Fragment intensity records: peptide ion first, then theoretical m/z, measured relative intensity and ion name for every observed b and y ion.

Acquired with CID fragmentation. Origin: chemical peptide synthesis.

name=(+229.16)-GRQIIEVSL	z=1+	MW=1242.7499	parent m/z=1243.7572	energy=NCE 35
#MZ|int|ion
443.293|110|b2
571.351|40|b3
684.435|60|b4
797.519|130|b5
926.562|1000|b6
957.573|50|y8
1025.630|210|b7
1112.662|260|b8
END

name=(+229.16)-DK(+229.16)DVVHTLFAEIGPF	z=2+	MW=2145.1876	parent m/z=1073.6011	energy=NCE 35
#MZ|int|ion
345.197|10|b1
433.245|10|y4
562.287|10|y5
627.366|70|b7^2
683.908|160|b8^2
702.455|10|b2
757.443|110|b9^2
780.393|20|y7
792.961|290|b10^2
817.482|90|b3
857.482|1000|b11^2
893.477|10|y8
901.506|30|y14^2
914.024|470|b12^2
916.550|40|b4
942.535|500|b13^2
991.062|50|b14^2
994.524|10|y9
1015.619|90|b5
1131.583|20|y10
1152.678|40|b6
1253.725|10|b7
1329.720|10|y12
1366.809|30|b8
1513.878|20|b9
1584.915|10|b10
END

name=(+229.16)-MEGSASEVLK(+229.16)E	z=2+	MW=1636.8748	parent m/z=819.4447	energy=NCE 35
#MZ|int|ion
361.211|110|b1
490.253|270|b2
505.318|230|y2
546.311|10|y8^2
547.275|80|b3
574.822|20|y9^2
618.402|230|y3
634.307|140|b4
639.343|20|y10^2
705.344|150|b5
717.471|510|y4
745.918|1000|b10^2
792.376|160|b6
846.513|80|y5
921.419|300|b7
933.545|200|y6
1004.583|130|y7
1020.487|260|b8
1091.615|80|y8
1133.571|230|b9
1148.636|380|y9
1277.679|190|y10
END

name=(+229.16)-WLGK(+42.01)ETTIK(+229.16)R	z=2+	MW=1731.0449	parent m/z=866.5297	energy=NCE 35
#MZ|int|ion
416.250|570|b1
424.282|20|y5^2
443.255|50|b5^2
488.803|70|y6^2
493.779|150|b6^2
529.334|510|b2
532.377|200|y2
544.303|10|b7^2
573.856|70|y7^2
586.355|220|b3
602.367|200|y8^2
645.461|200|y3
658.909|220|y9^2
746.509|190|y4
756.461|450|b4
779.474|1000|b9^2
847.556|690|y5
885.503|490|b5
976.599|350|y6
986.551|180|b6
1087.599|200|b7
1146.704|120|y7
1200.683|110|b8
1203.726|960|y8
1316.810|800|y9
1557.940|490|b9
END

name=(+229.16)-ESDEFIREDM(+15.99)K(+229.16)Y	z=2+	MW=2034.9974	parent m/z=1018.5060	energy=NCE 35
#MZ|int|ion
561.272|375|b3
686.374|375|y3
738.374|250|y9^2
837.383|125|b5
839.403|250|y11^2
927.969|250|b11^2
1350.637|1000|b9
1475.740|250|y9
END